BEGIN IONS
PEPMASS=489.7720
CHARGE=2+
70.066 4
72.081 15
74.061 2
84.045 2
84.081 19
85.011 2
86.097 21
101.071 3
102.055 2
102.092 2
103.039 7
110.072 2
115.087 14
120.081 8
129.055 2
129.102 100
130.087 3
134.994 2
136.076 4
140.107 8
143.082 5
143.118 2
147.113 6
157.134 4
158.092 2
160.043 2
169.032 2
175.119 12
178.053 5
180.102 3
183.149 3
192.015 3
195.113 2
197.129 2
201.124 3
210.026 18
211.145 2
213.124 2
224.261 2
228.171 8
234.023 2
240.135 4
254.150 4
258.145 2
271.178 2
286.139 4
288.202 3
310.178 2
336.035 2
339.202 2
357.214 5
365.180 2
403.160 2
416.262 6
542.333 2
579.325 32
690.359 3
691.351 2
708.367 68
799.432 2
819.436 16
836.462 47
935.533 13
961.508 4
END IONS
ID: (+43.01)-VKEYQLR (confidence 75%) or other (confidence 25%)
Annotation: 72.081 = imm V; 84.045 = imm E-H2O; 84.081 = imm K-NH3; 86.097 = imm L/I; 101.071 = imm Q; 102.055 = imm E; 115.087 = a(1); 136.076 = imm Y; 143.082 = b(1); 158.092 = y(1)-NH3; 175.119 = y(1); 240.135 = int. KE-H2O; 254.150 = b(2)-NH3; 258.145 = int. KE; 271.178 = b(2); 288.202 = y(2); 416.262 = y(3); 579.325 = y(4); 690.359 = y(5)-H2O; 708.367 = y(5); 819.436 = y(6)-NH3; 836.462 = y(6)

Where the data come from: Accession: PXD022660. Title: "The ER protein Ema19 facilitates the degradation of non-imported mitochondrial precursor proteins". Organisms in this study: Chlamydomonas reinhardtii and Saccharomyces cerevisiae. Sample conditions: material: cell lysate; medium: full medium with 2% glucose; extract: GFP-Trap co-immunoprecipitation, on-bead tryptic digest. Peptides were generated by digestion with trypsin. The peptides were measured on Q Exactive HF. Note that fragments of known charge are reported as if singly charged.